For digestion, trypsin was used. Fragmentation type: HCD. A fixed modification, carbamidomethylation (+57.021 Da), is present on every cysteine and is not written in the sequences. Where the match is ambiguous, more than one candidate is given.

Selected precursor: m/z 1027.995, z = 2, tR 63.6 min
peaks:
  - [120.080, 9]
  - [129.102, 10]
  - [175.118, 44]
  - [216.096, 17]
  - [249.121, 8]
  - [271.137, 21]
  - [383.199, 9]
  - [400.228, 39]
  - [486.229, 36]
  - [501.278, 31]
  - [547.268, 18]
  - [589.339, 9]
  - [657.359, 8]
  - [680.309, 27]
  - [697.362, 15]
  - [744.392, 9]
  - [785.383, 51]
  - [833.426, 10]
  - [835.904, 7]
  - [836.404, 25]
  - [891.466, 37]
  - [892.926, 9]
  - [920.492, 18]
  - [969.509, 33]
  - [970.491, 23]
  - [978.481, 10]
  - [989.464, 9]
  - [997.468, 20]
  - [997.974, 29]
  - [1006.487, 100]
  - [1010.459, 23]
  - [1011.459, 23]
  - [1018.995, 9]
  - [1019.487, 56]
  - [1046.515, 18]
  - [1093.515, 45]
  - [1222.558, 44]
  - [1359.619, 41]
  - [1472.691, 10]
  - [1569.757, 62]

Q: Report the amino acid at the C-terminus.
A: Residue: arginine (R).

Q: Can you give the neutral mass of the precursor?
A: The neutral mass is 2053.975 Da, from (m/z − 1.00728) × 2.

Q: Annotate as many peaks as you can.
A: y9 at 1006.487, y14 at 1569.757, prec-NH3++ at 1019.487, y14++ at 785.383, y10 at 1093.515, y1 at 175.118, y11 at 1222.558, y12 at 1359.619, y3 at 400.228, y8 at 891.466, b5 at 486.229, y4 at 501.278, y12++ at 680.309, b3 at 271.137, y10++ at 547.268, int. NT at 216.096, b8 at 833.426, y13 at 1472.691, y7 at 744.392, y16++ at 892.926, y3-NH3 at 383.199, prec-H2O++ at 1018.995, Imm-F at 120.080, y9-NH3 at 989.464, y6 at 657.359, y15++ at 835.904

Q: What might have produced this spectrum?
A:
#1 [Carbamyl]-GGLNTPLHESDFSGVTPQR (near certain)

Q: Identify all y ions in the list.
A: y1, y3, y4, y6, y7, y8, y9, y10, y11, y12, y13, y14, y15 and y16.

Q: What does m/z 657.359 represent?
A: m/z 657.359: y6, the last 6 residues (GVTPQR), charge 1+.

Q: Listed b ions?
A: b3, b5 and b8.

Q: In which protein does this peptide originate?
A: Cell division cycle 5-like protein (CDC5L, Q99459), residues 381 to 399.